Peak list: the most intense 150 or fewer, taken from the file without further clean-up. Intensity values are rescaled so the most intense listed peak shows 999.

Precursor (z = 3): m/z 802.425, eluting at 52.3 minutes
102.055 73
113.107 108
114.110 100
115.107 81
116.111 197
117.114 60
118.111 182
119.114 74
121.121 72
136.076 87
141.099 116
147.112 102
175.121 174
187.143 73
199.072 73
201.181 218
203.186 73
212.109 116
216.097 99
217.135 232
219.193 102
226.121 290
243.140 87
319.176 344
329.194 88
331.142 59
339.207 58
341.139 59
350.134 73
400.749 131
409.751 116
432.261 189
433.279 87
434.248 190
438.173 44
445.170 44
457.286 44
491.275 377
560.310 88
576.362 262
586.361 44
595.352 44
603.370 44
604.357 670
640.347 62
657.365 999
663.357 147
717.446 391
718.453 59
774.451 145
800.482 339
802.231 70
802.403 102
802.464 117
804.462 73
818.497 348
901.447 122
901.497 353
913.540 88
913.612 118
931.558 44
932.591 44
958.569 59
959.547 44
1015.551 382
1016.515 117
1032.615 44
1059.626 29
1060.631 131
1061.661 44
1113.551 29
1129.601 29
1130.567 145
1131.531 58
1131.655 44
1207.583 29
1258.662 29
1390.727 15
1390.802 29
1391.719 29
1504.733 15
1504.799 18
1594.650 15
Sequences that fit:
* (+304.21)-EGIITIESQDGGPFPQLGSR (prob. 99%)
PTMs: an iTRAQ 8-plex tag on the N-terminus | Elemental formula: C98[13C]7H169N28[15N]O35 | Share of listed intensity explained: 67% | Cleavages seen: 14 of 19 | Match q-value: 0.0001 | From protein: Integrin beta-4 (ITGB4, P16144) | Taxon: Homo sapiens | Measured neutral mass: 2404.253 Da | Order not fixed by the main ion series: I6-E7, S8-Q9, P13-F14, G18-S19
Fragment assignments: 102.055 [Imm-E]; 113.107 [reporter]; 114.110 [reporter]; 115.107 [reporter]; 116.111 [reporter]; 117.114 [reporter]; 118.111 [reporter]; 119.114 [reporter]; 121.121 [reporter]; 175.121 [y_1]; 216.097 [internal SQ]; 226.121 [internal PQ]; 319.176 [y_3]; 329.194 [y_6++]; 339.207 [internal PQL]; 432.261 [y_4]; 434.248 [b_1]; 491.275 [b_2]; 560.310 [y_5]; 576.362 [a_3]; 586.361 [b_3-H2O]; 604.357 [b_3]; 640.347 [y_6-NH3]; 657.365 [y_6]; 717.446 [b_4]; 718.453 [b_4 iso1]; 800.482 [b_5-H2O]; 818.497 [b_5]; 901.447 [y_17++]; 901.497 [y_8]; 1015.551 [y_10]; 1060.631 [b_7]; 1113.551 [y_11-NH3]; 1130.567 [y_11]; 1258.662 [b_9-NH3]; 1390.727 [b_10]; 1504.799 [b_12]

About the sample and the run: Organism(s): Homo sapiens. The protein sample was treated with trypsin for digestion. Instrument = TripleTOF 5600.